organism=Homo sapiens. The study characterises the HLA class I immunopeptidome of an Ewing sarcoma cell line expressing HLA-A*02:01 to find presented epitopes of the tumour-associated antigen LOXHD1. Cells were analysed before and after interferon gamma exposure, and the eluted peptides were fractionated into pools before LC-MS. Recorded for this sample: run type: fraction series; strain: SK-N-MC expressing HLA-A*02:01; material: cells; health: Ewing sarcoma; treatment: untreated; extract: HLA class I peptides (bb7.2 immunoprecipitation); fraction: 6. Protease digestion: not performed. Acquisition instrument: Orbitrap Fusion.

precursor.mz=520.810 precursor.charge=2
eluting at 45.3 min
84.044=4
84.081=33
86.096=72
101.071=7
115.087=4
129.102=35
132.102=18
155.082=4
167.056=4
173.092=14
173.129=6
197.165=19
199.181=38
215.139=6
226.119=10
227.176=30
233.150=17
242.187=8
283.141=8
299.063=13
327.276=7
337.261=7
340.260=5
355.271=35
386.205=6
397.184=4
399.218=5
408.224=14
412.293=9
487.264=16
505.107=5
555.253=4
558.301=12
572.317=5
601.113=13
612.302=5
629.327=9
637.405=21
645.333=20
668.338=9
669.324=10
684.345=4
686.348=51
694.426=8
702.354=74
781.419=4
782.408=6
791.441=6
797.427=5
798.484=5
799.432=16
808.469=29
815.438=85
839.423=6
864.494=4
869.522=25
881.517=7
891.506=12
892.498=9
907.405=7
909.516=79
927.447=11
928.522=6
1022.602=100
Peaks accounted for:
| m/z | ion |
|---|---|
| 84.044 | Q-NH3 immonium |
| 84.081 | K-NH3 immonium |
| 86.096 | L/I immonium |
| 101.071 | Q immonium |
| 132.102 | y1+ |
| 155.082 | int(GP) |
| 215.139 | y2-H2O+ |
| 226.119 | int(PQ) |
| 233.150 | y2+ |
| 242.187 | b2+ |
| 283.141 | int(GPQ) |
| 327.276 | a3+ |
| 337.261 | b3-H2O+ |
| 355.271 | b3+ |
| 386.205 | y4-H2O+ |
| 397.184 | int(PQGN) |
| 412.293 | b4+ |
| 612.302 | y6-NH3+ |
| 629.327 | y6+ |
| 637.405 | b6+ |
| 668.338 | y7-H2O+ |
| 669.324 | y7-NH3+ |
| 686.348 | y7+ |
| 694.426 | b7+ |
| 781.419 | y8-H2O+ |
| 782.408 | y8-NH3+ |
| 791.441 | b8-NH3+ |
| 799.432 | y8+ |
| 808.469 | b8+ |
| 881.517 | a9+ |
| 891.506 | b9-H2O+ |
| 892.498 | b9-NH3+ |
| 909.516 | b9+ |
Leading candidate: KILGPQGNTI
Confidence: 0.99
PTMs: none; Elemental formula: C46H81N13O14; Calculated mass: 1039.6026 Da; Matched intensity: 47%; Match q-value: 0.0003; Taxon: Homo sapiens; Neutral mass: 1039.605 Da; Order not fixed by the main ion series: K1-I2, P5-Q6
Likely also present: LLLGSASRAPG [z=2] - y2+ 173.092, b2+ 227.176, b3+ 340.260, y5+ 487.264, y6+ 558.301, y7+ 645.333, y8+ 702.354, b8+ 798.484, y9+ 815.438, b9+ 869.522, y10+ 928.522